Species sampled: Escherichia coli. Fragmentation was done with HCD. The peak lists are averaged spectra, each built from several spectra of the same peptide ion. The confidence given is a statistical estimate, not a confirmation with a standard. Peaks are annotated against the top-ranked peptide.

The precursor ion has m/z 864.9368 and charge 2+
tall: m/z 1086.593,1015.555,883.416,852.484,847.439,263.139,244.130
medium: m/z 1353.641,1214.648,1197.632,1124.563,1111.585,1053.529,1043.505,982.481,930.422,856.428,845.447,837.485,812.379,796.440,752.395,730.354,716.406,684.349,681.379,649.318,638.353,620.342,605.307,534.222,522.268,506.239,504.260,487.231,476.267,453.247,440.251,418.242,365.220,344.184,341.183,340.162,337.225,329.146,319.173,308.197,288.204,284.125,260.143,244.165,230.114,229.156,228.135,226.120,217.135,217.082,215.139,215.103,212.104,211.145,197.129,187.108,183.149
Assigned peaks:
m/z 1086.59: y(11)
m/z 1015.56: y(10)
m/z 244.13: internal-VSG
m/z 1214.65: y(12)
m/z 319.17: y(3)
m/z 845.45: y(8)
m/z 329.15: b(3)
m/z 226.12: internal-VSG-H2O
m/z 187.11: a(2)
m/z 215.10: b(2)
m/z 418.24: y(4)
m/z 716.41: y(7)
m/z 1197.63: y(12)-NH3
m/z 856.43: prec-NH3²⁺
Proposed sequence: VDNWQAGLENALVSGR
Assignment confidence: 99%
Elemental formula: C74H117N23O25 | Bond coverage: 9 of 15 | Source protein: Probable phospholipid transport protein YdbH (ydbH, P52645) | Residues: 283-298 | Species: Escherichia coli | Stretches of unproven order: V1-D2, G7-L8, N10-L12, S14-R16